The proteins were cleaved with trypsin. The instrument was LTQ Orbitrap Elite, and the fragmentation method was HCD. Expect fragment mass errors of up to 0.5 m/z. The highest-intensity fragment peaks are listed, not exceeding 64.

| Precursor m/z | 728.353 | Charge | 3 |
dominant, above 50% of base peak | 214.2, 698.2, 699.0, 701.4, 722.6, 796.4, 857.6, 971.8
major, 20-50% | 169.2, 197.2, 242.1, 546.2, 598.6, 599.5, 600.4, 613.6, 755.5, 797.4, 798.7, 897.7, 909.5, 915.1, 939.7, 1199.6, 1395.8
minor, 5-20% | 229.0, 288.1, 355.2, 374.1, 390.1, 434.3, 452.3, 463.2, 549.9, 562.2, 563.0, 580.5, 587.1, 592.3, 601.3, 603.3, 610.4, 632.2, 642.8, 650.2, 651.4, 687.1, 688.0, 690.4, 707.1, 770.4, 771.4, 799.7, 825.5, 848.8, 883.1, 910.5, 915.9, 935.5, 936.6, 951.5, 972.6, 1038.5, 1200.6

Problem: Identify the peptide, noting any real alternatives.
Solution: QILDGM(+15.99)NPVTFNFKGDNEK (prob. 99%)

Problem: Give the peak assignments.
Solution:
ion	m/z
a2	214.2
b2	242.1
b3	355.2
y3	390.1
b4-H2O	452.3
y9²⁺	549.9
y5	562.2
y16³⁺	610.4
y11²⁺	650.2
y6	690.4
y12²⁺	698.2
parent-H2O³⁺	722.6
y13²⁺	755.5
b7-H2O	770.4
y15²⁺	857.6
b16²⁺	897.7
y16²⁺	915.1
y8	951.5
y17²⁺	971.8
y10	1199.6
y10 iso1	1200.6
y12	1395.8